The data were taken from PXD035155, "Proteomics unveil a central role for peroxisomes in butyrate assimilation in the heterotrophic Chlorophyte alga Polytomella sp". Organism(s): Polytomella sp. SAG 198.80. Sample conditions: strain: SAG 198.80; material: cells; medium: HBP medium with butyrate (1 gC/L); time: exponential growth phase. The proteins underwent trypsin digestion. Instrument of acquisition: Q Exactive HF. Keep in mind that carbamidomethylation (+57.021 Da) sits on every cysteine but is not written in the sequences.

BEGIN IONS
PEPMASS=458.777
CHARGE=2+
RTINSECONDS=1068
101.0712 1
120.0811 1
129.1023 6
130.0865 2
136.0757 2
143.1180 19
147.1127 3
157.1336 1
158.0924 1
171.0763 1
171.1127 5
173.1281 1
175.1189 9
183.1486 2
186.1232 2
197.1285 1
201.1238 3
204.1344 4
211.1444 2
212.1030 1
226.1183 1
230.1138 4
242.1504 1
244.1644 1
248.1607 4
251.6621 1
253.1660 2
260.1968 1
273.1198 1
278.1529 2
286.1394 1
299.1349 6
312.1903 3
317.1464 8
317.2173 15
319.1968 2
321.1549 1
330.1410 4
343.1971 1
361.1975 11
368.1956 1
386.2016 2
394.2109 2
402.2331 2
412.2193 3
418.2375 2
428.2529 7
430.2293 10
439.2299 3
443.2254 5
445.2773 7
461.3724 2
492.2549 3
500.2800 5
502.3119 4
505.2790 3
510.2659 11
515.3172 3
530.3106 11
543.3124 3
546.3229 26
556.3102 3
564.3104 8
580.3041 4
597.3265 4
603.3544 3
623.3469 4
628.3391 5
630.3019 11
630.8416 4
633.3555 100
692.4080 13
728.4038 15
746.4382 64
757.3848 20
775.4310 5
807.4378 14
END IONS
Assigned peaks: [(147.1127, "y1 +K"), (204.1344, "y2 +G"), (317.2173, "y3 +L"), (445.2773, "y4 +Q"), (546.3229, "y5 +T"), (633.3555, "y6 +S"), (746.4382, "y7 +I"), (171.1127, "b2 +GI"), (129.1023, "y1-H2O"), (130.0865, "y1-NH3"), (186.1232, "y2-H2O"), (428.2529, "y4-NH3"), (143.1180, "a2"), (173.1281, "int(IS-CO)"), (201.1238, "int(IS)"), (212.1030, "int(TQ-H2O)"), (230.1138, "int(TQ)"), (242.1504, "int(QL)"), (299.1349, "int(STQ-H2O)"), (317.1464, "int(STQ)"), (343.1971, "int(TQL)"), (430.2293, "int(ISTQ)"), (101.0712, "immonium Q")]
Sequence: GIISTQLGK, 99%
Modified residues: none; Monoisotopic mass: 915.5389 Da; Intensity explained: 56%; Neutral mass: 915.539 Da